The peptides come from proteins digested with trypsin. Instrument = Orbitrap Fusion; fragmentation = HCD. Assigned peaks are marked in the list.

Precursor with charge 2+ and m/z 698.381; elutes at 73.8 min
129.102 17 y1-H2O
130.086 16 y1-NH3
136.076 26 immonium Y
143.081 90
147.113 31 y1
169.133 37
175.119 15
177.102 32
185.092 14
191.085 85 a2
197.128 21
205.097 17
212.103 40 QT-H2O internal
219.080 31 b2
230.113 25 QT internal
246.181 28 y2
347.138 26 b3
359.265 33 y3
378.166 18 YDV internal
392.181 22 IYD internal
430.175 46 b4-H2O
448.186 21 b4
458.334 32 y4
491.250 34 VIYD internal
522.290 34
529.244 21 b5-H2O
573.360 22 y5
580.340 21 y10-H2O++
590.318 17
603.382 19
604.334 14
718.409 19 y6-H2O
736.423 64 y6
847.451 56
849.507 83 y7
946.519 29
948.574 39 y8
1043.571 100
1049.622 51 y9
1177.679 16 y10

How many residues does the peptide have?
12 residues in total.

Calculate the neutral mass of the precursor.
Result 1394.747 Da; calc: (m/z − 1.00728) × 2.

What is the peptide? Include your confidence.
SMQTVIYDVLVK (confident, 99%)
Probable co-eluting peptide: GFFPVEDLTTLR, 2+, precursor 697.87. Ions: y1 at 175.119, b2 at 205.097, y5 at 603.382, y7 at 847.451, y8 at 946.519, y9 at 1043.571